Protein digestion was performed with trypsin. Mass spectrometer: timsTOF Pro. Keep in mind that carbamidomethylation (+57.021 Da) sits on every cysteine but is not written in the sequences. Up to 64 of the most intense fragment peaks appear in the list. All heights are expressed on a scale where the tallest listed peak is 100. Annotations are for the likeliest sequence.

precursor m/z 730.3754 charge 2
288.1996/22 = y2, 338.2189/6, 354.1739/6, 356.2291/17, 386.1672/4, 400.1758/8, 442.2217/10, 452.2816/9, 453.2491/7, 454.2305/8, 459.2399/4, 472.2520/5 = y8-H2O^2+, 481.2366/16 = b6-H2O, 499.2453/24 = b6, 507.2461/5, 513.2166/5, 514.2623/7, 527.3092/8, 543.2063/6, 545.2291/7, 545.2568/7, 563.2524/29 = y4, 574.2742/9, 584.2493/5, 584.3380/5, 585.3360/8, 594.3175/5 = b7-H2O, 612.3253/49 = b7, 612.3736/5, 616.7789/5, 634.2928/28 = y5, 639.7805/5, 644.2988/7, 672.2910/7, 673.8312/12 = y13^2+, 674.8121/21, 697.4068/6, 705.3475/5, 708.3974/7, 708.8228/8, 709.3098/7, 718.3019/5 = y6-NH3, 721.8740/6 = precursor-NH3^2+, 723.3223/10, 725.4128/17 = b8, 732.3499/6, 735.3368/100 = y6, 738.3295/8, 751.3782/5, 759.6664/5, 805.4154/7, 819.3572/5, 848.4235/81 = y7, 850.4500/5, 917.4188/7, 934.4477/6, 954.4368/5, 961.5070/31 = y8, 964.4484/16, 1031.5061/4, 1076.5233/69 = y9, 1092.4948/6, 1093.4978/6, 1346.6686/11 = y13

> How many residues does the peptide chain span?
Peptide length = 14 residues.

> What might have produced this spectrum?
IGGGVDLITACDIR
How sure: 99%

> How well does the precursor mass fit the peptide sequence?
Since the calculated m/z is 730.3823, the error works out to -9.5 ppm.

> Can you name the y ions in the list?
y2, y4, y5, y6, y7, y8, y9 and y13.

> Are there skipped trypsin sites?
None present.

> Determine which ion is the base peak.
m/z 735.3368 is y6: the last 6 residues (TACDIR), charge 1+.